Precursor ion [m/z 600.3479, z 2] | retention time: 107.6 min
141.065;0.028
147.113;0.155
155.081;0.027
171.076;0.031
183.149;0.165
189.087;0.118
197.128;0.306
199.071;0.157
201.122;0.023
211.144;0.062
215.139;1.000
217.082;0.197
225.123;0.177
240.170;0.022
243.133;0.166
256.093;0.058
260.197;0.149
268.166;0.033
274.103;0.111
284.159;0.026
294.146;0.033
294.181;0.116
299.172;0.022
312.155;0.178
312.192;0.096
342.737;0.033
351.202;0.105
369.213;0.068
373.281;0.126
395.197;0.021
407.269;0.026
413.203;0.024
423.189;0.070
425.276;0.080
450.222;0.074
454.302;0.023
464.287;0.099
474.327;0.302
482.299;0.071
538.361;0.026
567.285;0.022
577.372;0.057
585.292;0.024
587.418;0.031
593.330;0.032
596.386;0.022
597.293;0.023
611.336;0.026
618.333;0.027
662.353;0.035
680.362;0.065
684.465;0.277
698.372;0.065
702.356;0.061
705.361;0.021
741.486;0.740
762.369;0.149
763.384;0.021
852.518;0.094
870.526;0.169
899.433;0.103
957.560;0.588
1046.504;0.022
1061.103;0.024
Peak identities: 147.113 y1; 155.081 internal GP; 183.149 internal PI-CO; 189.087 internal SE-CO; 199.071 internal SE-H2O; 201.122 internal LS; 211.144 internal PI; 215.139 a2; 217.082 internal SE; 225.123 b2-H2O; 243.133 b2; 256.093 internal SEG-H2O; 260.197 y2; 268.166 internal GPI; 274.103 internal SEG; 294.181 internal PIT-H2O; 312.155 b3-H2O; 312.192 internal PIT; 342.737 y6^2; 369.213 internal GPIT; 373.281 y3; 425.276 internal PITL; 474.327 y4; 538.361 internal PITLI; 587.418 y5; 684.465 y6; 741.486 y7; 852.518 y8-H2O; 870.526 y8; 957.560 y9
Rank 1: ELSEGPITLIK [99%]
Formula: C54H94N12O18
Calculated monoisotopic mass: 1198.6809 Da
Mass error: +0.3 ppm
Bond coverage: 9 of 10
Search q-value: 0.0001
Order taken from the database: E1-L2

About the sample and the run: Sample details: organism: Bdellovibrio bacteriovorus; material: cells; extract: whole cell extract; method: Q Exactive, HCD, 120 min gradient. The protease here was trypsin. MS/MS fragmentation: HCD.